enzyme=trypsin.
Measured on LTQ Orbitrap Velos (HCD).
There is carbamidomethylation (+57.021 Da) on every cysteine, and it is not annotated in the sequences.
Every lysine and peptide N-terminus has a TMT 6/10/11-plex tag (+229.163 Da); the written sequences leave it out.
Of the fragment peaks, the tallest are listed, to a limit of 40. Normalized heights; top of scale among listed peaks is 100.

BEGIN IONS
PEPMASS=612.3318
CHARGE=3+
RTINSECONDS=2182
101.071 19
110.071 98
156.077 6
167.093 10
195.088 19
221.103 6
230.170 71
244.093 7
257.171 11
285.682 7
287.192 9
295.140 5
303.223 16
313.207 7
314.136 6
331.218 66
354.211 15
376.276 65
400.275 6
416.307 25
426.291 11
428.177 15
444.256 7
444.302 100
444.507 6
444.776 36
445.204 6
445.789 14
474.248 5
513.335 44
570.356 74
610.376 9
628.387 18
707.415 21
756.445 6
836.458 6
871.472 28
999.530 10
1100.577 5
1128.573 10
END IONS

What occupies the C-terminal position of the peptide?
It is lysine (K).

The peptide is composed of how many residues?
12 residues.

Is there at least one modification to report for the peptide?
No modifications to list.

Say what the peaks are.
101.071 -> Q immonium, 110.071 -> H immonium, 167.093 -> internal HG-CO, 195.088 -> internal HG, 230.170 -> cleaved tag, 244.093 -> internal QD, 257.171 -> y2²⁺, 285.682 -> y3²⁺, 303.223 -> a1, 331.218 -> b1, 354.211 -> y4²⁺, 376.276 -> y1, 416.307 -> a2, 426.291 -> b2-H2O, 428.177 -> internal PSQD, 444.302 -> b2, 474.248 -> y6-NH3²⁺, 513.335 -> y2, 570.356 -> y3, 610.376 -> b4-H2O, 628.387 -> b4, 707.415 -> y4, 756.445 -> b5, 836.458 -> y5, 871.472 -> b6, 999.530 -> b7, 1100.577 -> a8, 1128.573 -> b8

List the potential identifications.
1. TIPSQDQEHGHK 0.99

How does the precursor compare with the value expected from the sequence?
The theoretical m/z is 612.3319, which gives an error of -0.2 ppm.

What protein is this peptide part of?
Semenogelin-2 (SEMG2, Q02383), residues 451 to 462.

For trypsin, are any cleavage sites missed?
No site was missed.

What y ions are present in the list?
y1, y2, y3, y4 and y5.